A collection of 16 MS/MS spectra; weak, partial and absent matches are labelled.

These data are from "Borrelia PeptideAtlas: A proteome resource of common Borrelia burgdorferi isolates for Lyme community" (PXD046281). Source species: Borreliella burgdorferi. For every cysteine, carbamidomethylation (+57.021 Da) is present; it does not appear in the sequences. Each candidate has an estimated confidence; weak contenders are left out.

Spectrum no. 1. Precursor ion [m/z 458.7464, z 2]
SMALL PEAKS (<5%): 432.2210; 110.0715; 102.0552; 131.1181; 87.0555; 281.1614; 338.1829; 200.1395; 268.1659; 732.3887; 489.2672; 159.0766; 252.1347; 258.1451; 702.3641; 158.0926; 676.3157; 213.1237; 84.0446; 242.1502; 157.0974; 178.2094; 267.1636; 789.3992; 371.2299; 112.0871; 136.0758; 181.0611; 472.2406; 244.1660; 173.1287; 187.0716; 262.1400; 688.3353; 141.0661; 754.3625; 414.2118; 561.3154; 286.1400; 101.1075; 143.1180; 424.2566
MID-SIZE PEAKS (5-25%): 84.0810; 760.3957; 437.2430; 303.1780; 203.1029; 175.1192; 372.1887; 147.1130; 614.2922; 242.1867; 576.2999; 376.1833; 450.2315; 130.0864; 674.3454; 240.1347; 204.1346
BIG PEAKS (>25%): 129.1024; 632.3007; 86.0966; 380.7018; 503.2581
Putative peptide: (ac)-IKEAEQR at M+1 90%
Assigned peaks:
immonium E-H2O	84.04
immonium K-NH3	84.08
immonium L/I	86.10
immonium K	101.11
immonium E	102.06
immonium R-NH3	112.09
y(1)-NH3	158.09
y(1)	175.12
internal KE-H2O	240.13
y(4) 2+	252.13
internal KE	258.15
y(2)	303.18
y(6)-NH3 2+	372.19
y(6) 2+	380.70
y(3)-H2O	414.21
y(3)	432.22
y(4)	503.26
y(5)-H2O	614.29
y(5)	632.30
y(6)	760.40

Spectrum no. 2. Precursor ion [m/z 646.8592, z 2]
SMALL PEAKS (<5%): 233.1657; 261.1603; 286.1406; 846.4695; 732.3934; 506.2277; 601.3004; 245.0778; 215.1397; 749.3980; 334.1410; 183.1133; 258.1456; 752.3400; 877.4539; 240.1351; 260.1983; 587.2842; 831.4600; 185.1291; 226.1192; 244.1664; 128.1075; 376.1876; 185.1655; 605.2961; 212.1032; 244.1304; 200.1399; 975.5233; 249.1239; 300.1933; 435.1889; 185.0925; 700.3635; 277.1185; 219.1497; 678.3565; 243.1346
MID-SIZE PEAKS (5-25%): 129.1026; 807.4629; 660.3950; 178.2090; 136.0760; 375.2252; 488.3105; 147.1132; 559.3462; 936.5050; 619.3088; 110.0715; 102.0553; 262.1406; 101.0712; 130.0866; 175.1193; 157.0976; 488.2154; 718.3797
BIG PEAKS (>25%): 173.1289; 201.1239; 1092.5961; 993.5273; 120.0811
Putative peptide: unidentified

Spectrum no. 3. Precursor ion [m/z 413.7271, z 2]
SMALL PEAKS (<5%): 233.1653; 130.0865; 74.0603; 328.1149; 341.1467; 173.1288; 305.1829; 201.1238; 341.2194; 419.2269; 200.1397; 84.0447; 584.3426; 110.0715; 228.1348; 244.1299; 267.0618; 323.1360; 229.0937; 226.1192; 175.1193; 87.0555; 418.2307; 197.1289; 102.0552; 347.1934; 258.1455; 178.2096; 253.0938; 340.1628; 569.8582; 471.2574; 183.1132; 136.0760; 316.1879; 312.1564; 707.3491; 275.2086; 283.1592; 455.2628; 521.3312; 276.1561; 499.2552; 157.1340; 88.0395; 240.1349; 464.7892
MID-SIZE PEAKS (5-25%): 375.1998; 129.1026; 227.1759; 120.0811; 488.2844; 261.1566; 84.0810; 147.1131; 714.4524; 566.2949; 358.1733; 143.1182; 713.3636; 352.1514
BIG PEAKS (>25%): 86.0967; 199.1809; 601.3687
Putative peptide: (ac)-E(pyro)AILNNK at M+1 99%
Assigned peaks:
immonium K-NH3	84.08
immonium L/I	86.10
immonium N	87.06
y(1)-H2O	129.10
y(1)-NH3	130.09
y(1)	147.11
internal IL-CO	199.18
internal LN-CO	200.14
internal IL	227.18
internal LN	228.13
internal NN	229.09
y(2)-NH3	244.13
y(2)	261.16
internal ILN	341.22
y(3)-NH3	358.17
y(3)	375.20
internal ILNN	455.26
y(4)-NH3	471.26
y(4)	488.28
y(5)-NH3	584.34
y(5)	601.37

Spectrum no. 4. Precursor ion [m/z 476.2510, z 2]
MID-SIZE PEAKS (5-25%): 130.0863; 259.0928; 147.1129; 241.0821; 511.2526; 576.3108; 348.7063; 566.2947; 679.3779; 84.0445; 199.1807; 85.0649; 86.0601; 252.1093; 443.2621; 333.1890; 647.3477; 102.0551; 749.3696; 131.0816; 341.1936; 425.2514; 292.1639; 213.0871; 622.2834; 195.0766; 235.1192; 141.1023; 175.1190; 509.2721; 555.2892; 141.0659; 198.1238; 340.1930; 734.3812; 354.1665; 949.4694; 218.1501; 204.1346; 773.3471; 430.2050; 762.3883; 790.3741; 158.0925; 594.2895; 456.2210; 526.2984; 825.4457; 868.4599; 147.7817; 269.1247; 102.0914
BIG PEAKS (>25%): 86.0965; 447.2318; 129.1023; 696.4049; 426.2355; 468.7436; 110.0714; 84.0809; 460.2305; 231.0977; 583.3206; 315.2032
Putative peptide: none found

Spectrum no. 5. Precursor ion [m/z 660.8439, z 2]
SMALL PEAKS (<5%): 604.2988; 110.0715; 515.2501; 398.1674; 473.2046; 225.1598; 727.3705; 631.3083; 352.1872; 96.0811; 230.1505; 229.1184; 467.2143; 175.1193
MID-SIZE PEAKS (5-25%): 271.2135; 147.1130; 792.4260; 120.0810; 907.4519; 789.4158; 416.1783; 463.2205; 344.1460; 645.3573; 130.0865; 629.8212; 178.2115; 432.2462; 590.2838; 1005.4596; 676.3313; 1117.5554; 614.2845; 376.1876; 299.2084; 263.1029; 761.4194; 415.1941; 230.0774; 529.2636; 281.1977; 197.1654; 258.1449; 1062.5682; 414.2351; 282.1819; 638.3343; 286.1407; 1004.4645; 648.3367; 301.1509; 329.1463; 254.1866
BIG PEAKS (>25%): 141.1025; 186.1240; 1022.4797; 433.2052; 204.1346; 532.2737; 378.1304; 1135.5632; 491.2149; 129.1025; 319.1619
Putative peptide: (ac)-KFVDIDEIDGK 70% or (ac)-KFDVIDEIDGK 15%
Two adjacent residues could be the other way round.
Assigned peaks (first sequence):
immonium F	120.08
y(1)-H2O	129.10
y(1)-NH3	130.09
y(1)	147.11
y(2)-H2O	186.12
y(2)	204.13
internal IDG	286.14
b(2)-NH3	301.15
y(3)	319.16
internal DID	344.15
y(4)-H2O	414.24
y(4)	432.25
b(4)-NH3	515.25
b(4)	532.27
b(5)	645.36
y(6)	676.33
y(7)	789.42
b(9)	1117.56

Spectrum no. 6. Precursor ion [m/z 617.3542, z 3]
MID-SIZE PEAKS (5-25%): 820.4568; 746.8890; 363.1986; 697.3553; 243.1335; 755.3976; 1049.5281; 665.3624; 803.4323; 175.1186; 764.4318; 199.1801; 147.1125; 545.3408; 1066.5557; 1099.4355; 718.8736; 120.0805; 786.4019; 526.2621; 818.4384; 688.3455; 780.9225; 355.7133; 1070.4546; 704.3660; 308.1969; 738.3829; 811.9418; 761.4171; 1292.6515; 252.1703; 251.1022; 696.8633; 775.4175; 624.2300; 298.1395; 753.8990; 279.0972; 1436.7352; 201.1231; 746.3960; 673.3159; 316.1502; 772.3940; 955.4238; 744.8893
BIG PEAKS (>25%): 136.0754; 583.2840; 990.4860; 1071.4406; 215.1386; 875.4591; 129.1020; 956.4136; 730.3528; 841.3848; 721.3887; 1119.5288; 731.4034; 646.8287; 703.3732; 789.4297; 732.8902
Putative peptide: no peptide assigned

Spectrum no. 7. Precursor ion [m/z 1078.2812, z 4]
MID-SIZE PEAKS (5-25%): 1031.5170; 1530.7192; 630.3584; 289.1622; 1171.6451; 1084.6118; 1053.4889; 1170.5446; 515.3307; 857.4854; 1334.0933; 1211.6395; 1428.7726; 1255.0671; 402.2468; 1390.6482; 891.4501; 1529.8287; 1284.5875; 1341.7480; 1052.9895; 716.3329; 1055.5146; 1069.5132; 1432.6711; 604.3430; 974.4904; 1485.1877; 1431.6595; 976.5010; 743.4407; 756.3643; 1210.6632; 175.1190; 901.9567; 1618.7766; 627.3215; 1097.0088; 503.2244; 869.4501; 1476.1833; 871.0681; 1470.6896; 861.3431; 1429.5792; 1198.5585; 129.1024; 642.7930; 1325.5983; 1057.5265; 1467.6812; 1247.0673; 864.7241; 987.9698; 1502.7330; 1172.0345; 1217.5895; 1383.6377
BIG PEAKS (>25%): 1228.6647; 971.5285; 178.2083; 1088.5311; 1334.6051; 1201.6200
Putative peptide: NQDRIELGEDNFVSKNNMSTTDTGITSLGSLNNLDLINR at M+1 65% or NQDRIELGEDNFVSKN(deam)NMSTTDTGITSLGSLNNLDLINR 10% or NQDRIELGEDNFVSKNN(deam)MSTTDTGITSLGSLNNLDLINR 10%
Assigned peaks (first sequence):
y(1)	175.12
y(2)	289.16
y(3)	402.25
y(4)	515.33
b(5)	627.32
y(5)	630.36
b(11) 2+	642.79
b(12) 2+	716.33
y(6)	743.44
b(6)	756.36
y(7)	857.49
b(7)	869.45
y(8)	971.53
b(18) 2+	1052.99
b(18) 2+ isotope	1053.49
b(9)	1055.51
y(9)	1084.61
b(10)	1170.54
y(10)	1171.65
y(11)-H2O	1210.66
y(11)-NH3	1211.64
y(11)	1228.66
b(22) 2+	1255.07
b(11)	1284.59
b(24)-NH3 2+	1325.60
b(24) 2+	1334.09
b(24) 2+ isotope	1334.61
y(12)	1341.75
b(25) 2+	1390.65
y(13)	1428.77
b(12)	1431.66
b(12) isotope	1432.67
b(27)-NH3 2+	1476.18
a(13)	1502.73
y(14)	1529.83
b(13)	1530.72

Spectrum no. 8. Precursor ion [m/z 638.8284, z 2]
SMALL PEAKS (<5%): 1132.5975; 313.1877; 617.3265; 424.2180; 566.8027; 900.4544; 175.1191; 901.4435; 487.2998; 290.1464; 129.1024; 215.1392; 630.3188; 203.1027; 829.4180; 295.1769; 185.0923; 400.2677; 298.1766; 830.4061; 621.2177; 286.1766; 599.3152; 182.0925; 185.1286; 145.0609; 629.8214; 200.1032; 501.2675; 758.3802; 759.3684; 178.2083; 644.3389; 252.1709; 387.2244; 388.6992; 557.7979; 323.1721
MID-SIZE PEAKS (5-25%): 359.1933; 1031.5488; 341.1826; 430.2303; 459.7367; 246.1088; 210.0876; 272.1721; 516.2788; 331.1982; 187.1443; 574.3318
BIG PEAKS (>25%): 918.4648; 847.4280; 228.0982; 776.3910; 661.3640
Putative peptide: (ac)-TTIAADSSSKPR at M+1 90%
Assigned peaks:
y(1)	175.12
internal IA	185.13
internal TI-CO	187.14
internal TI	215.14
y(2)	272.17
internal TIA	286.18
internal SKP-H2O	295.18
internal SKP	313.19
y(7) 2+	388.70
y(3)	400.27
y(8) 2+	424.22
y(9) 2+	459.74
y(4)	487.30
y(10) 2+	516.28
y(11)-H2O 2+	557.80
y(11) 2+	566.80
y(5)	574.33
precursor-NH3 2+	629.82
precursor-NH3 2+ isotope	630.32
y(6)-NH3	644.34
y(6)	661.36
y(7)-H2O	758.38
y(7)-NH3	759.37
y(7)	776.39
y(8)-H2O	829.42
y(8)-NH3	830.41
y(8)	847.43
y(9)-H2O	900.45
y(9)-NH3	901.44
y(9)	918.46
y(10)	1031.55
y(11)	1132.60

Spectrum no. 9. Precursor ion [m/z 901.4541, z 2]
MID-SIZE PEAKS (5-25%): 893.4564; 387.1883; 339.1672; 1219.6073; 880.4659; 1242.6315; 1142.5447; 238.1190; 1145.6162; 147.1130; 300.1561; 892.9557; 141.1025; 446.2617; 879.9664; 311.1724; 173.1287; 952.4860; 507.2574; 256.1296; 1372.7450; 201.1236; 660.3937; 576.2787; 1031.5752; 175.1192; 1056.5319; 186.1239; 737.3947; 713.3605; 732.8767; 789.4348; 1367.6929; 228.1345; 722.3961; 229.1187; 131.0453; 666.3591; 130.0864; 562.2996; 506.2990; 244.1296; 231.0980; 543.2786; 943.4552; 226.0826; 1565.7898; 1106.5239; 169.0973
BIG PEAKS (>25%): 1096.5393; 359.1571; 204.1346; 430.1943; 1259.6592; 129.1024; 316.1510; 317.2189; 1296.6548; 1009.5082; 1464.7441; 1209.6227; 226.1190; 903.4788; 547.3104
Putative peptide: (ac)-SLDAINNKNELTEIGK at M+1 90%
Assigned peaks:
y(1)-H2O	129.10
y(1)-NH3	130.09
y(1)	147.11
y(2)-H2O	186.12
y(2)	204.13
internal LDA	300.16
y(3)	317.22
y(4)	446.26
y(5)	547.31
y(6)	660.39
y(13) 2+	722.40
y(7)	789.43
y(8)	903.48
y(9)	1031.58
y(10)	1145.62
y(11)-NH3	1242.63
y(11)	1259.66
y(12)	1372.75

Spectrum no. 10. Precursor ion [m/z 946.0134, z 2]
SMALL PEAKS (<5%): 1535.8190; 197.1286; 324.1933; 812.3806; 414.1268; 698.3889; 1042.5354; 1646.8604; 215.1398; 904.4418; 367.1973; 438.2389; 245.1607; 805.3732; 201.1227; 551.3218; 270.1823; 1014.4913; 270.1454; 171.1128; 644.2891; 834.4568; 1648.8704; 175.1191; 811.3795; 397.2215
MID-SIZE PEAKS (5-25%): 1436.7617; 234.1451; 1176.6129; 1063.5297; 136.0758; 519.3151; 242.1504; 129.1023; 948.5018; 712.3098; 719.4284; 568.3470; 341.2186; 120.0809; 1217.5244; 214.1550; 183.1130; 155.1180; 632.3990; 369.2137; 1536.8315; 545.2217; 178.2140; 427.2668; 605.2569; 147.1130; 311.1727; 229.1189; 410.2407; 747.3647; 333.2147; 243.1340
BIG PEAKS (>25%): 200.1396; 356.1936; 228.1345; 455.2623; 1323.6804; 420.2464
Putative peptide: unknown

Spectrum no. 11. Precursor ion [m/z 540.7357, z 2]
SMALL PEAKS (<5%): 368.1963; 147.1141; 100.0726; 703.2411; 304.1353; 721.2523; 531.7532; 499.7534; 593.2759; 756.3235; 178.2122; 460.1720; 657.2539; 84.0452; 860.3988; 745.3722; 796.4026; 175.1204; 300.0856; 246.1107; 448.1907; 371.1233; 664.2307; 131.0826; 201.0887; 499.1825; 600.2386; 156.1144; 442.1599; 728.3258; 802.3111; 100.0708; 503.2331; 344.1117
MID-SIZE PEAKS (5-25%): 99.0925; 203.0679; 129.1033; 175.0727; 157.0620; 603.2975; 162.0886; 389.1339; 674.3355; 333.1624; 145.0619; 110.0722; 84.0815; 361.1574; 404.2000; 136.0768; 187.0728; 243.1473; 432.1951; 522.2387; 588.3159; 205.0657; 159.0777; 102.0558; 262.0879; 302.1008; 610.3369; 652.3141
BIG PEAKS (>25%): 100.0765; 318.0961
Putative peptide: unassigned

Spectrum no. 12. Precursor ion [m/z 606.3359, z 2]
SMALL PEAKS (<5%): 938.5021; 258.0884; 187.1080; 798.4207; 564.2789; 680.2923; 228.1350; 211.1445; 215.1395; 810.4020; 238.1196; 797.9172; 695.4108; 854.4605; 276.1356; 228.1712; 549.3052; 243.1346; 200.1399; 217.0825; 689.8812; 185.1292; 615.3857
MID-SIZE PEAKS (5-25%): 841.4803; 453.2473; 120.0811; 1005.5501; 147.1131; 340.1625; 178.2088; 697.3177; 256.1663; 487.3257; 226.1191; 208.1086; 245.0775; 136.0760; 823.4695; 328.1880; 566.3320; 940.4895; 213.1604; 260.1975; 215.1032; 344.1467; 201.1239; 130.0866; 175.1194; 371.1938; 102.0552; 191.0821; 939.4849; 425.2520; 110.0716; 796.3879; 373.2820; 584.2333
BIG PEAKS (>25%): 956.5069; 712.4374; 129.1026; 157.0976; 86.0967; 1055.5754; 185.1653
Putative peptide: (ac)-LVDEPQNLIK at M+1 90%
Assigned peaks:
immonium L/I	86.10
immonium E	102.06
y(1)-H2O	129.10
y(1)-NH3	130.09
y(1)	147.11
internal VD-CO	187.11
internal NL-CO	200.14
internal VD	215.10
internal DE-CO	217.08
internal PQ	226.12
internal NL	228.14
internal DE	245.08
y(2)	260.20
internal PQN	340.16
internal VDE	344.15
y(3)	373.28
internal PQNL	453.25
y(4)	487.33
internal PQNLI	566.33
y(5)	615.39
y(6)-NH3	695.41
y(6)	712.44
y(7)-H2O	823.47
y(7)	841.48
y(8)-H2O	938.50
y(8)-NH3	939.48
y(8)-NH3 isotope	940.49
y(8)	956.51
y(9)	1055.58

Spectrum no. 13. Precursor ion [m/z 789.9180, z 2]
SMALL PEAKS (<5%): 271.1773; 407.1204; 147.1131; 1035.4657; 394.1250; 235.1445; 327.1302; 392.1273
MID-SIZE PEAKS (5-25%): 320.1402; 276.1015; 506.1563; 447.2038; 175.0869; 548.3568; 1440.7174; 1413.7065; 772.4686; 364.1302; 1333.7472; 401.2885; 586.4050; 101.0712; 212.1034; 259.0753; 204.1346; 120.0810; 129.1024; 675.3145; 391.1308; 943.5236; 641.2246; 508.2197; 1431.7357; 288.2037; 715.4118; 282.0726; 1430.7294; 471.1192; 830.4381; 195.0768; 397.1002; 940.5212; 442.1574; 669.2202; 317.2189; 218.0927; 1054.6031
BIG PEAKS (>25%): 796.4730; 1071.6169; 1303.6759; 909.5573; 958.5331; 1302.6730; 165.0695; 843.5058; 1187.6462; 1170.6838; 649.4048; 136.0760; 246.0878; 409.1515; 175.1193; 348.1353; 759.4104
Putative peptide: (ac)-W(ox)YVIDAADRILGK at M+1 99%
Assigned peaks:
y(1)-H2O	129.10
immonium Y	136.08
y(1)	147.11
y(2)	204.13
y(3)	317.22
y(5)	586.41
y(7)	772.47
y(8)	843.51
y(9)-H2O	940.52
y(9)	958.53
y(10)	1071.62
y(11)	1170.68
y(12)	1333.75
b(12)-H2O	1413.71
b(12)	1431.74

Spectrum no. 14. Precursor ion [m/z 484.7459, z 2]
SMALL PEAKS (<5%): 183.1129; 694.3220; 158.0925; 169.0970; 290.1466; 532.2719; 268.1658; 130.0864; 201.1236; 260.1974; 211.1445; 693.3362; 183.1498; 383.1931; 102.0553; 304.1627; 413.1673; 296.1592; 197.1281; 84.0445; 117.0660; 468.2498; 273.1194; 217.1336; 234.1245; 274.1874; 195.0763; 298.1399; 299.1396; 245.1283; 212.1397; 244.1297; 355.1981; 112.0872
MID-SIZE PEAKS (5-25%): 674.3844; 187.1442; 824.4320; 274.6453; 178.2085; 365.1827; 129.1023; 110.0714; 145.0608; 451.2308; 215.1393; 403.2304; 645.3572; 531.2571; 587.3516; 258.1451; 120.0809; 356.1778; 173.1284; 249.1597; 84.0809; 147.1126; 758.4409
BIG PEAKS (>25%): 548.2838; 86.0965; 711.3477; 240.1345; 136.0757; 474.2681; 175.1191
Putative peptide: (ac)-TIYPFER at M+1 90%
Assigned peaks:
immonium E-H2O	84.04
immonium L/I	86.10
immonium E	102.06
immonium R-NH3	112.09
immonium F	120.08
immonium Y	136.08
y(1)-NH3	158.09
y(1)	175.12
internal PF-CO	217.13
internal PF	245.13
y(4) 2+	274.65
y(2)	304.16
y(5) 2+	356.18
y(3)	451.23
y(4)-NH3	531.26
y(4)	548.28
y(5)-H2O	693.34
y(5)-NH3	694.32
y(5)	711.35
y(6)	824.43

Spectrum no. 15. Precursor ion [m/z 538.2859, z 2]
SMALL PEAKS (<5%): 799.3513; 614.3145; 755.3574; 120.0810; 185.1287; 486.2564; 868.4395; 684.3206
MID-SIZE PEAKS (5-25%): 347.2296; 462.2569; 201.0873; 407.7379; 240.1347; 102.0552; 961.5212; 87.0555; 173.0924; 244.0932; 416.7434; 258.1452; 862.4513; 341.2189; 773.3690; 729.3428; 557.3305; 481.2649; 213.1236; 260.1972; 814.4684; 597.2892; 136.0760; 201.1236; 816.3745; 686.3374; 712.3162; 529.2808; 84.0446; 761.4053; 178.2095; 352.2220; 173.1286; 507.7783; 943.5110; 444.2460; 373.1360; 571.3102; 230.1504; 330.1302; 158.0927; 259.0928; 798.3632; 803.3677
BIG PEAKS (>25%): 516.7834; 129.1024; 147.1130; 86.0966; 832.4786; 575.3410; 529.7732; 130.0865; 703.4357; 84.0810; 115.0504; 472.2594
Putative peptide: (ac)-AEEKIDSIK at M+1 99%
Assigned peaks:
immonium E-H2O	84.04
immonium K-NH3	84.08
immonium L/I	86.10
immonium E	102.06
y(1)-H2O	129.10
y(1)-NH3	130.09
y(1)	147.11
internal SI-CO	173.13
internal SI	201.12
internal EK-CO	230.15
internal EK-H2O	240.13
internal EK	258.15
internal EE	259.09
y(2)	260.20
y(3)	347.23
y(6) 2+	352.22
y(7)-H2O 2+	407.74
y(7) 2+	416.74
y(4)-H2O	444.25
y(4)	462.26
y(8)-H2O 2+	472.26
y(8) 2+	481.26
internal EKID	486.26
precursor-NH3 2+	529.28
precursor-NH3 2+ isotope	529.77
y(5)-H2O	557.33
y(5)	575.34
y(6)	703.44
y(7)-H2O	814.47
y(7)	832.48
y(8)-H2O	943.51
y(8)	961.52

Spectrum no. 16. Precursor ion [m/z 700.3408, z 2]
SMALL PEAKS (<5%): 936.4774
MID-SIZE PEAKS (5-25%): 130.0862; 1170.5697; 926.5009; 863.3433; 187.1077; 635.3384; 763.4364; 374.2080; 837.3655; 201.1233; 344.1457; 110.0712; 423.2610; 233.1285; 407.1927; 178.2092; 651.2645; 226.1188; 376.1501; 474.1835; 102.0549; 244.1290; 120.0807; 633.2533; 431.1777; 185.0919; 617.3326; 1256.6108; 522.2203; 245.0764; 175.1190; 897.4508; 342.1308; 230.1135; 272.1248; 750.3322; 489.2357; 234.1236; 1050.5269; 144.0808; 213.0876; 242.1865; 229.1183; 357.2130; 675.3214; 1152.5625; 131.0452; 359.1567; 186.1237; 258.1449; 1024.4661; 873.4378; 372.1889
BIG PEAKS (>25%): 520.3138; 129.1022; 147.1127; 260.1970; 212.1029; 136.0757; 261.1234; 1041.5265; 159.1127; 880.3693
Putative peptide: (ac)-SVEDYKDPYLK at M+1 90%
Assigned peaks:
a(1)	102.05
y(1)-H2O	129.10
y(1)-NH3	130.09
immonium Y	136.08
y(1)	147.11
internal DP-CO	185.09
a(2)	201.12
internal DP	213.09
b(2)	229.12
internal PY-CO	233.13
y(2)-H2O	242.19
internal KD	244.13
internal ED	245.08
y(2)	260.20
internal PY	261.12
internal VED	344.15
internal PYL	374.21
internal DPY	376.15
internal DYK	407.19
y(3)	423.26
internal DPYL	489.24
y(4)	520.31
internal DYKD	522.22
y(5)-H2O	617.33
y(5)	635.34
y(6)	763.44
y(7)	926.50
y(8)	1041.53
y(9)-H2O	1152.56
y(9)	1170.57